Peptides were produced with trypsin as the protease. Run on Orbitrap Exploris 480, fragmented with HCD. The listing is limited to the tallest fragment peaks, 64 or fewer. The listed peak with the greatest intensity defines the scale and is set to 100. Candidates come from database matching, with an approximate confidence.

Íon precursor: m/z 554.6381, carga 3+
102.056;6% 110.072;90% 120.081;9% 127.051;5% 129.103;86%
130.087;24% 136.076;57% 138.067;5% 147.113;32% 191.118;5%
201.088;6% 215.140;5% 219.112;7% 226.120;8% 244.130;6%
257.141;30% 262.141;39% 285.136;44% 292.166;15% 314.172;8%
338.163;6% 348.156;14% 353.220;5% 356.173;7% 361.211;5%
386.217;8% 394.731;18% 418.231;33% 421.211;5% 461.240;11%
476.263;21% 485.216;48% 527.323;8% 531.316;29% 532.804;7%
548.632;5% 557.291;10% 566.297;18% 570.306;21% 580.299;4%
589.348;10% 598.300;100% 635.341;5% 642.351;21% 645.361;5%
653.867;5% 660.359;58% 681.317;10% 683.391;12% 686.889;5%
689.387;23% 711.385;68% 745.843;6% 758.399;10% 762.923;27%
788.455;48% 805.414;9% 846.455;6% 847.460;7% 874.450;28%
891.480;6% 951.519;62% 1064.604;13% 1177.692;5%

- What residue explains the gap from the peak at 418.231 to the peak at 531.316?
  They sit 113.085 apart, and that matches leucine or isoleucine (L/I) (residue mass 113.084).

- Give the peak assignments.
  102.056  imm E
110.072  imm H
120.081  imm F
129.103  y1-H2O
130.087  y1-NH3
136.076  imm Y
147.113  y1
191.118  int(FA-CO)
201.088  int(AE)
219.112  int(FA)
244.130  y2-H2O
257.141  a2
262.141  y2
285.136  b2
292.166  int(YK)
314.172  int(AEL)
338.163  b3-H2O
348.156  int(FAE)
356.173  b3
361.211  y3
386.217  y7-NH3++
394.731  y7++
418.231  y4
421.211  int(YKE)
461.240  int(FAEL)
476.263  y8++
485.216  b4
531.316  y5
532.804  y9++
548.632  prec-H2O+++
557.291  b9-H2O++
566.297  b9++
570.306  a5
589.348  y10++
598.300  b5
642.351  y6-H2O
645.361  y11-NH3++
653.867  y11++
660.359  y6
683.391  a6
689.387  y12++
711.385  b6
758.399  b13++
762.923  y13++
788.455  y7
846.455  a7
847.460  a7 iso1
874.450  b7
951.519  y8
1064.604  y9
1177.692  y10

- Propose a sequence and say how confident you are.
  HFAELIYKEIGVDK
Est. probability: 0.99

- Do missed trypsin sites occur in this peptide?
  1 missed: after K8.

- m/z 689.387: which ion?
  m/z: 689.387 | Ion: y12++ | Description: the last 12 residues (AELIYKEIGVDK), charge 2+

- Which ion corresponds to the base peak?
  m/z 598.300 represents b5, namely the first 5 residues (HFAEL), charge 1+.

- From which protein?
  H(2)/formate:CoB-CoM heterodisulfide,ferredoxin reductase subunit B2 (hdrB2, Q6LYD8, Methanococcus maripaludis), residues 121 to 134.